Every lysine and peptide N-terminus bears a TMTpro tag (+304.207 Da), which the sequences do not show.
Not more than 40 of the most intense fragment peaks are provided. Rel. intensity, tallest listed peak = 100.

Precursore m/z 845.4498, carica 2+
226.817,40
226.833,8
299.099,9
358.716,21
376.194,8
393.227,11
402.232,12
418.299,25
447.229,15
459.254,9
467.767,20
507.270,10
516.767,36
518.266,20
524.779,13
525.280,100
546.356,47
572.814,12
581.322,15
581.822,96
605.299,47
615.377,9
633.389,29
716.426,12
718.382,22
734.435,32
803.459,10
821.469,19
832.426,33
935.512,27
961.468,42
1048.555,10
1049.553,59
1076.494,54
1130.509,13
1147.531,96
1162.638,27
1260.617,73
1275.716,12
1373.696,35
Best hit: not identified
Some peaks fit a peptide that may have been co-isolated: LQSTSNNLLIADENLSAANSR [z=3] - 376.19 is y3, 447.23 is y4, 518.27 is y5, 546.36 is b2, 605.30 is y6, 633.39 is b3, 718.38 is y7, 734.44 is b4, 821.47 is b5, 832.43 is y8, 935.51 is b6, 961.47 is y9, 1049.55 is b7, 1076.49 is y10, 1147.53 is y11, 1162.64 is b8, 1260.62 is y12, 1275.72 is b9, 1373.70 is y13

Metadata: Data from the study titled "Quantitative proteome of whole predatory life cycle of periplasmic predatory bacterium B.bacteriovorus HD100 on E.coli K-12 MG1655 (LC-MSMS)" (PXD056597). The sample analysed here came from Bdellovibrio bacteriovorus HD100. enzyme=trypsin. Instrument = Orbitrap Fusion Lumos.